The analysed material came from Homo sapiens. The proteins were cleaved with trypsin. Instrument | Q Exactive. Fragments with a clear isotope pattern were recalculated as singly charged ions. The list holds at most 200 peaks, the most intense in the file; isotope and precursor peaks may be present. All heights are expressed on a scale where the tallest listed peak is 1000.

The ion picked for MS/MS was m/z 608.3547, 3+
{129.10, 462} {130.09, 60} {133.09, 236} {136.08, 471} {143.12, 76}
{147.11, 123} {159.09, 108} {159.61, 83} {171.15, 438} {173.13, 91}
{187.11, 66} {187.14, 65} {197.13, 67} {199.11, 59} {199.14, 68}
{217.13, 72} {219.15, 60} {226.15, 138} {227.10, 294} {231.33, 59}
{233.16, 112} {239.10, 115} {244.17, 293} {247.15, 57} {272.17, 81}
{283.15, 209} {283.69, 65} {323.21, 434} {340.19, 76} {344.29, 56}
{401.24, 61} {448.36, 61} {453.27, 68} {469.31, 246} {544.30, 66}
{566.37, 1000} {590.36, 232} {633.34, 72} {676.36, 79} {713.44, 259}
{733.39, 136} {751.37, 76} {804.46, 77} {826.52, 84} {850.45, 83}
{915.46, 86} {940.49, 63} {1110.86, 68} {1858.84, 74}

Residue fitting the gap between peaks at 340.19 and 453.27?
The distance between the peaks is 113.08, which fits the residue mass of leucine or isoleucine (L/I), 113.08.

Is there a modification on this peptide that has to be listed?
Nope.

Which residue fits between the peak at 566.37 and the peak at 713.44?
A residue mass of 147.07, that of phenylalanine (F), matches the observed gap of 147.07.

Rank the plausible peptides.
PELLGGPSVFLFPPKPK
Match probability: 0.90
Competing matches: PELLGGPSVFIFPPKPK, 0.10
The sequence fits with Ile and with Leu.

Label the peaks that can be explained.
y1 +K	147.11
y2 +P	244.17
y4 +PK	469.31
y5 +P	566.37
y5(2+)	283.69
y6 +F	713.44
y7 +L	826.52
b2 +PE	227.10
b3 +L	340.19
b4 +L	453.27
y1-18	129.10
y1-17	130.09
y2-18	226.15
b8-18	733.39
a2	199.11
int(PPK)	323.21

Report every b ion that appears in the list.
b2, b3 and b4.

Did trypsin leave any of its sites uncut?
It has none.

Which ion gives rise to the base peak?
mz=566.37; ion=y5; description=the last 5 residues (PPKPK), charge 1+